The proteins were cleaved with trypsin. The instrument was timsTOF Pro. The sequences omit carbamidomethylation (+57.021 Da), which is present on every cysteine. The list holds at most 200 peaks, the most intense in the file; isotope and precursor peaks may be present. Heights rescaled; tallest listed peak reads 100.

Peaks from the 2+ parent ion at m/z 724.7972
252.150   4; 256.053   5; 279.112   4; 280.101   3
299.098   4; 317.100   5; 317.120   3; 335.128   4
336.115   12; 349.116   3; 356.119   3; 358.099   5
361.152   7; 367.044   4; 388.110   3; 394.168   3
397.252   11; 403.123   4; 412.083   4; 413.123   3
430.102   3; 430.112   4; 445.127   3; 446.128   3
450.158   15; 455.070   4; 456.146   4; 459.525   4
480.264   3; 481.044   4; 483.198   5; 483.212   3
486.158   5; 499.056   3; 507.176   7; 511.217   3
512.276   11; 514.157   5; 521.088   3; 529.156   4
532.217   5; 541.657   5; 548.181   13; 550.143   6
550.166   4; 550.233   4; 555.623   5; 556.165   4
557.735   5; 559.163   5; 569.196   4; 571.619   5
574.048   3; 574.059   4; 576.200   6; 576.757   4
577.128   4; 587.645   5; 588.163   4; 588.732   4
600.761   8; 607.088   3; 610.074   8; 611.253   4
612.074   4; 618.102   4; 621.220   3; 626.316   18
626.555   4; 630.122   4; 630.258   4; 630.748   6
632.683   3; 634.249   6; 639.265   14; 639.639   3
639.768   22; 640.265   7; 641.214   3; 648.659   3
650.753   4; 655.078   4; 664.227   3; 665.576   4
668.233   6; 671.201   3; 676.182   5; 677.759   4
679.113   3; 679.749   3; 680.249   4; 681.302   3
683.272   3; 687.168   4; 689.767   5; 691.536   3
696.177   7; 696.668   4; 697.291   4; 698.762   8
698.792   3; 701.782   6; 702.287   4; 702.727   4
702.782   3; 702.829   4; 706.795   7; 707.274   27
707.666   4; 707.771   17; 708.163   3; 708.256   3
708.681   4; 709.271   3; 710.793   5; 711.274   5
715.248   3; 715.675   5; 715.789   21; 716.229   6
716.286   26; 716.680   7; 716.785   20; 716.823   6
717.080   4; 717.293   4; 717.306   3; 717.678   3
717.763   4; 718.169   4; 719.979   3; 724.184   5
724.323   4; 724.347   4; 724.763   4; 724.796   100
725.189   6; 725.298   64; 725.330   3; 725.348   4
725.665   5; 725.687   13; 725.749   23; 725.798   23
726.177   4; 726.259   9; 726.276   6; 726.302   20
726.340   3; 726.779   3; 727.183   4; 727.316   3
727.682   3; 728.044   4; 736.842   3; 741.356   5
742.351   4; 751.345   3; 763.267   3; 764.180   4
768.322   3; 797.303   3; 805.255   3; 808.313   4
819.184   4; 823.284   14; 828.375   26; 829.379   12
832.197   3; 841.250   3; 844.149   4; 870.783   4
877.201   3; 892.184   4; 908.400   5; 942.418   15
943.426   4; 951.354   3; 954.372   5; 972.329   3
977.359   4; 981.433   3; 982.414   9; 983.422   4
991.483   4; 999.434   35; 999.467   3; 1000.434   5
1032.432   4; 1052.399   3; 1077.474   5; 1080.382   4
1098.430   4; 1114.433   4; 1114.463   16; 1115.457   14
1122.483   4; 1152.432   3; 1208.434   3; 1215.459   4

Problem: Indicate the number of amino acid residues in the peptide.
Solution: Peptide length = 13 residues.

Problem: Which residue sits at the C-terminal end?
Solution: It is lysine (K).

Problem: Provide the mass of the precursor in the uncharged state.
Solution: The value is 1447.580 Da, the product of (m/z − 1.00728) and 2.

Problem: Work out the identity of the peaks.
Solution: 397.252 (y3 +HLK) | 512.276 (y4 +D) | 626.316 (y5 +N) | 828.375 (y7 +SD) | 942.418 (y8 +N) | 999.434 (y9 +G) | 1114.463 (y10 +D) | 557.735 (y10^2+) | 639.265 (y11^2+ +Y) | 335.128 (b3 +GNY) | 450.158 (b4 +D) | 507.176 (b5 +G) | 621.220 (b6 +N) | 708.256 (b7 +S) | 823.284 (b8 +D) | 981.433 (y9-H2O) | 982.414 (y9-NH3) | 630.258 (y11-H2O^2+) | 630.748 (y11-NH3^2+) | 317.120 (b3-H2O) | 805.255 (b8-H2O) | 715.789 (precursor-H2O^2+) | 716.286 (precursor-NH3^2+) | 724.796 (precursor^2+) | 336.115 (internal YDG) | 716.785 (precursor-NH3^2+ M+1) | 717.293 (precursor-NH3^2+ M+2) | 725.298 (precursor^2+ M+1) | 829.379 (y7 M+1) | 943.426 (y8 M+1) | 983.422 (y9-NH3 M+1) | 1000.434 (y9 M+1) | 1115.457 (y10 M+1)

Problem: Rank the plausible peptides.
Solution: GNYDGNSDNDHLK
Probability: 99%

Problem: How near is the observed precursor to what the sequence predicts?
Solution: Since the calculated m/z is 724.8055, the error works out to -11.4 ppm.

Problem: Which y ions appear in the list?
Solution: y3, y4, y5, y7, y8, y9, y10 and y11.